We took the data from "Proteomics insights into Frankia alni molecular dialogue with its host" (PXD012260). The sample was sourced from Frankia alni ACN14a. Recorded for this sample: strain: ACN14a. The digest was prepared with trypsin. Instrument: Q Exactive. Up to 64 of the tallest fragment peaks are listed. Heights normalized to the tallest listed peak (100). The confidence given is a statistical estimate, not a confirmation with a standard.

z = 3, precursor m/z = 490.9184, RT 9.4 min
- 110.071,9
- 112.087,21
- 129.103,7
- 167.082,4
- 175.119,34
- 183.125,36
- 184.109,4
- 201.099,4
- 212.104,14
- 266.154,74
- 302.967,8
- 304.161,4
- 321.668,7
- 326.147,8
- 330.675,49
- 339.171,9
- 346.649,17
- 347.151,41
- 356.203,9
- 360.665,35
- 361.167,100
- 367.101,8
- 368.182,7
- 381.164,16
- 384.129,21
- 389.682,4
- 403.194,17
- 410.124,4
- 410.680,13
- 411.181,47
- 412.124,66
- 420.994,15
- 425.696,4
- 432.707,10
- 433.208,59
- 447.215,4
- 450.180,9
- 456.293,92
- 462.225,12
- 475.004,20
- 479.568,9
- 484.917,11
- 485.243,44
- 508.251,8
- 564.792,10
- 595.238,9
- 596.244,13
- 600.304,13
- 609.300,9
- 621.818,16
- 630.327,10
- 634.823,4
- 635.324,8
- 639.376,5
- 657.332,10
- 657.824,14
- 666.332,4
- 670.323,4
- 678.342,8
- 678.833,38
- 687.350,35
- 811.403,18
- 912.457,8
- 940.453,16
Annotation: 175.119: y1 +R, 304.161: y2 +E, 266.154: y4++ +AR, 330.675: y5++ +E, 630.327: y10++, 687.350: y11++ +N, 212.104: b2 +PN, 326.147: b3 +N, 811.403: b7, 940.453: b8 +E, 321.668: y5-H2O++, 508.251: y8-NH3++, 564.792: y9-NH3++, 621.818: y10-NH3++, 678.342: y11-H2O++, 678.833: y11-NH3++, 184.109: a2, 912.457: a8, 484.917: p-H2O+++, 485.243: p-NH3+++, 112.087: imm. R-NH3
First choice: PNNLTRDEARER
Confidence: very high
Molecular formula: C58H99N23O22
Monoisotopic mass: 1469.7335 Da
Precursor mass error: -0.1 ppm
Explained intensity: 35%
Bonds covered: 7 of 11
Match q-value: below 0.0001
Protein: Aminopeptidase N (FRAAL1858, Q0RPM3)
Taxon: Frankia alni